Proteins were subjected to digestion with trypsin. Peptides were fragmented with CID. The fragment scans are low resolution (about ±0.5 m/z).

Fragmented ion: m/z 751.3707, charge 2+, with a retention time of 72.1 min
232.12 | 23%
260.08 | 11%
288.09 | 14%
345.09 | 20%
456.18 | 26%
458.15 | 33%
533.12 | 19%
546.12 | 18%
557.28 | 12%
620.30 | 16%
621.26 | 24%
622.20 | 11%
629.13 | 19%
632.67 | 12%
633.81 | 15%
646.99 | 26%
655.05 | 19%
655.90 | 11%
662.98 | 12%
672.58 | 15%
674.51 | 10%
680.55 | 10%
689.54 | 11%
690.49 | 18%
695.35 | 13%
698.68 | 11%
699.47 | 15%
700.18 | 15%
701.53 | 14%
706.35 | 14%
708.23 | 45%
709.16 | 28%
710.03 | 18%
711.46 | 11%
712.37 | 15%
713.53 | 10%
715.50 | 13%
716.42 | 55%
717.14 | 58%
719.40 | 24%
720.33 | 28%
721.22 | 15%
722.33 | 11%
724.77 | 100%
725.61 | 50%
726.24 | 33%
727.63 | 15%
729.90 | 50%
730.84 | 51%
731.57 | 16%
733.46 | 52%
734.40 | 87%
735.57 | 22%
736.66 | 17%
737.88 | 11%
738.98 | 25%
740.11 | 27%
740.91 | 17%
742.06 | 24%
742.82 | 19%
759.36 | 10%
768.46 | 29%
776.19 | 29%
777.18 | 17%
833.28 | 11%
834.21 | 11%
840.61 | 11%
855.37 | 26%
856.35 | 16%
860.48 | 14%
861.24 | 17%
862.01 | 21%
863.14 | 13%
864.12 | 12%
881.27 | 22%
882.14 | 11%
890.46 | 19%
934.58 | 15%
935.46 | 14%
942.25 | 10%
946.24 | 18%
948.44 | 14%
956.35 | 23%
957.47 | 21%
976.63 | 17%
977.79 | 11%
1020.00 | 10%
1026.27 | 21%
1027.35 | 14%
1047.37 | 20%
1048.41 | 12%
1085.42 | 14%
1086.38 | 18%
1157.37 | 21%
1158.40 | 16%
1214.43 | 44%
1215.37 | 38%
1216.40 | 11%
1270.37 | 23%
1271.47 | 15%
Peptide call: (cam)-VMEETFSYLLGR
Certainty: 45%
Competing matches: VM(cam)EETFSYLLGR, 20%
These differ only in where the modification sits.
Neutral mass: 1500.727 Da
Peak identities, assuming the first:
- 232.12: y2
- 345.09: y3
- 458.15: y4
- 621.26: y5
- 708.23: y6
- 855.37: y7
- 956.35: y8
- 1085.42: y9
- 1214.43: y10
- 288.09: b2
- 546.12: b4
- 646.99: b5
- 881.27: b7
- 1157.37: b9
- 1270.37: b10
- 629.13: b5-H2O
- 776.19: b6-H2O
- 1026.27: b8-H2O
- 260.08: a2
- 622.20: y5 13C
- 777.18: b6-H2O 13C
- 856.35: y7 13C
- 882.14: b7 13C
- 1027.35: b8-H2O 13C
- 1158.40: b9 13C
- 1215.37: y10 13C
- 1271.47: b10 13C